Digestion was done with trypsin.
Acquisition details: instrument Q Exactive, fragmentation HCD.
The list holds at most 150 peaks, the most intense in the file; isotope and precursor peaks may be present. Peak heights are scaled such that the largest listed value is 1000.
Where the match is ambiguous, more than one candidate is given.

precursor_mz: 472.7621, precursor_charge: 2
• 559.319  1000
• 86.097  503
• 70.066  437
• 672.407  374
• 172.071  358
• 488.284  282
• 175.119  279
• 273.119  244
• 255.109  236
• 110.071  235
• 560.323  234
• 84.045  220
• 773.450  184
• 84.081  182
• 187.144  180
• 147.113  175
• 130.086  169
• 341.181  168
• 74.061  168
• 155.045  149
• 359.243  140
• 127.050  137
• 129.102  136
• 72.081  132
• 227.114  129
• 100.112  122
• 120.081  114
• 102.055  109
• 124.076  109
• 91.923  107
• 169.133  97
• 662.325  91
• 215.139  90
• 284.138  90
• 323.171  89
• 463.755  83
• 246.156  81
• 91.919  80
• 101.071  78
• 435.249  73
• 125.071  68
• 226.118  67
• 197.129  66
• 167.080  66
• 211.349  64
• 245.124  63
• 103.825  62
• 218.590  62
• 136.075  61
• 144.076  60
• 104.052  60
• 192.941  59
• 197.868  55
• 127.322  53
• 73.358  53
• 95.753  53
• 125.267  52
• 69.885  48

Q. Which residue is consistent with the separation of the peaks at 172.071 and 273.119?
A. Taking the difference yields 101.048, in agreement with threonine (T), residue mass 101.048.

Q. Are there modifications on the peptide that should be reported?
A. No reportable modification.

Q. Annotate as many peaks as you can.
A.
mz,ion
559.319,y5
86.097,imm. L/I
672.407,y6
172.071,b2
488.284,y4
175.119,y1
273.119,b3
255.109,b3-H2O
560.323,y5 13C
84.045,imm. E-H2O
773.450,y7
187.144,int TL-CO
74.061,imm. T
155.045,b2-NH3
359.243,y3
102.055,imm. E
215.139,int TL
463.755,parent-H2O²⁺
246.156,y2
435.249,y8-H2O²⁺
197.129,int TL-H2O
245.124,a3
144.076,a2

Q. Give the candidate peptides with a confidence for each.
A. GNTLAEIAR
Estimated confidence: 0.99

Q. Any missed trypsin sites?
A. The peptide contains none.